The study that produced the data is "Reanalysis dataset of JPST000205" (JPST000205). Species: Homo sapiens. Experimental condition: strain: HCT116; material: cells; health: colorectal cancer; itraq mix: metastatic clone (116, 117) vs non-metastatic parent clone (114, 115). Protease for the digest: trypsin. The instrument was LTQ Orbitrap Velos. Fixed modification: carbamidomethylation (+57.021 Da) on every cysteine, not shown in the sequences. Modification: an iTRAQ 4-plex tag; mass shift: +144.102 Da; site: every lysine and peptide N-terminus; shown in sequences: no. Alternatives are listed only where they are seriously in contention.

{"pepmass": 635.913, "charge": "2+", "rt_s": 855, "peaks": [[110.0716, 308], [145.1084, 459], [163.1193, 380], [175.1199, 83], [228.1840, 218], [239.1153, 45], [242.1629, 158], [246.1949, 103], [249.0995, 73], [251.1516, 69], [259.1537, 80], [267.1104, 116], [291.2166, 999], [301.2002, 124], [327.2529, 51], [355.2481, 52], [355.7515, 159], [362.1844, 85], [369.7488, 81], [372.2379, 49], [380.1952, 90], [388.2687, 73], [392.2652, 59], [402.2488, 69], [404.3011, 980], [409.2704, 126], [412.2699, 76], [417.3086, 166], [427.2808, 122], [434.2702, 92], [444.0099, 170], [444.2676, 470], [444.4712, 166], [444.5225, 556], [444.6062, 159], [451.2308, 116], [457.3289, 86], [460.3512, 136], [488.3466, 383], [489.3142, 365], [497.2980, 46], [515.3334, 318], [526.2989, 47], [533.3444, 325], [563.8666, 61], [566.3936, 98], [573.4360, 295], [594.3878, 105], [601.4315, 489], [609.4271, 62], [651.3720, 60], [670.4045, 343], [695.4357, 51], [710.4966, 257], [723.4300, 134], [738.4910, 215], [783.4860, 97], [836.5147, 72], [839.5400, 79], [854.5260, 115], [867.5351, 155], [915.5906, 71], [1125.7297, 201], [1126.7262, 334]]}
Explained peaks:
m/z 110.07: H immonium
m/z 145.11: whole tag
m/z 239.12: internal HE-CO
m/z 249.10: internal HE-H2O
m/z 251.15: internal LH
m/z 267.11: internal HE
m/z 291.22: y1
m/z 362.18: internal LHE-H2O
m/z 369.75: b4 2+
m/z 380.20: internal LHE
m/z 404.30: y2
m/z 417.31: b1
m/z 434.27: b5 2+
m/z 451.23: internal ALHE
m/z 460.35: a2
m/z 488.35: b2
m/z 515.33: y3-H2O
m/z 533.34: y3
m/z 573.44: a3
m/z 601.43: b3
m/z 670.40: y4
m/z 710.50: a4
m/z 738.49: b4
m/z 783.49: y5
m/z 836.51: y6-H2O
m/z 839.54: a5
m/z 854.53: y6
m/z 867.54: b5
What it could be:
  KALHELK | 99%
Modifications: only the fixed ones
Chemical formula: C50[13C]9H103N14[15N]3O13
Share of listed intensity explained: 57%
Backbone bonds with an ion: 6 of 6
Protein match: Complex I assembly factor TIMMDC1, mitochondrial (TIMMDC1, Q9NPL8)
Position in protein: 226-232
Protein's organism: Homo sapiens
Measured neutral mass: 1269.811 Da
Order not shown by the fragments: none